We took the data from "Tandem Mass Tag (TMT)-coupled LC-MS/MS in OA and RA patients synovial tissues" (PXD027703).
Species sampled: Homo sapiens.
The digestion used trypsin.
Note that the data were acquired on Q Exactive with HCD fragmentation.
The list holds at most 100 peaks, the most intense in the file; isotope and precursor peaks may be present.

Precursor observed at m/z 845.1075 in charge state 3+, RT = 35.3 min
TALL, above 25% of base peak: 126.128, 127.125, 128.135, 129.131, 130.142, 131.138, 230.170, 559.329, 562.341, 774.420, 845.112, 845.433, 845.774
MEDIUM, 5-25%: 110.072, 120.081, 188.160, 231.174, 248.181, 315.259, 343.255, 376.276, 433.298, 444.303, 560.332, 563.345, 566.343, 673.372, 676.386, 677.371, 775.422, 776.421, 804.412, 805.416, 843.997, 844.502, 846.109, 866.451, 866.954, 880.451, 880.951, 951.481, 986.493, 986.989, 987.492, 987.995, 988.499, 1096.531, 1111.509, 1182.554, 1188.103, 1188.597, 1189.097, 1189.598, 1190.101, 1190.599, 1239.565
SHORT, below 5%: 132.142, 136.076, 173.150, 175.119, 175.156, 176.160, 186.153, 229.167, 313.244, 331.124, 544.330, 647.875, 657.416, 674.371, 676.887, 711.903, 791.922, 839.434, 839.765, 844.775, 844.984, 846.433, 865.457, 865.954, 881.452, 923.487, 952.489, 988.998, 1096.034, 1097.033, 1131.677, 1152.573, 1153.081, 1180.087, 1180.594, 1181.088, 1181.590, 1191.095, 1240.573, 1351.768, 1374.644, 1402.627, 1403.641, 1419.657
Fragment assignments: immonium F at 120.081 | reporter ion at 126.128 | reporter ion at 127.125 | reporter ion at 128.135 | reporter ion at 129.131 | reporter ion at 130.142 | reporter ion at 131.138 | reporter ion iso1 at 132.142 | immonium Y at 136.076 | whole tag at 230.170 | whole tag iso1 at 231.174 | a1 at 315.259 | int. TDN at 331.124 | b1 at 343.255 | y1 at 376.276 | y2 at 433.298 | b2 at 444.303 | y3-18 at 544.330 | b3 at 559.329 | b3 iso1 at 560.332 | y3 at 562.341 | y3 iso1 at 563.345 | y6^2 at 566.343 | y7^2 at 647.875 | b4 at 673.372 | b4 iso1 at 674.371 | y8^2 at 676.386 | y8^2 iso1 at 676.887 | y4 at 677.371 | y9^2 at 711.903 | y5 at 774.420 | y5 iso1 at 775.422 | a5 at 776.421 | y10^2 at 791.922 | b5 at 804.412 | b5 iso1 at 805.416 | precursor-17^3 at 839.434 | precursor-17^3 iso1 at 839.765 | precursor^3 at 845.112 | y11^2 at 865.457 | y11^2 iso1 at 865.954 | b11^2 at 880.451 | b11^2 iso1 at 880.951 | b11^2 iso2 at 881.452 | a6 at 923.487 | b6 at 951.481 | b6 iso1 at 952.489 | b13^2 at 986.493 | b13^2 iso1 at 986.989 | b13^2 iso2 at 987.492 | y13^2 at 987.995 | y13^2 iso1 at 988.499 | y13^2 iso2 at 988.998 | y15^2 at 1096.034 | y15^2 iso1 at 1096.531 | y15^2 iso2 at 1097.033 | b7 at 1111.509 | y6 at 1131.677 | b8 at 1182.554 | b9 at 1239.565 | b9 iso1 at 1240.573 | y8 at 1351.768 | a10 at 1374.644 | b10 at 1402.627 | b10 iso1 at 1403.641
Candidates: {"[TMT6plex]-ITDNMFC[Carbamidomethyl]AGYK[TMT6plex]PDEGK[TMT6plex]": "almost certain, 99%"}
Monoisotopic mass: 2532.2961 Da
Error: +1.8 ppm
Matched intensity: 77%
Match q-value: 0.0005
Protein match: Prothrombin (F2, P00734)
Position in protein: 544-559
Residues whose order the peaks leave open: none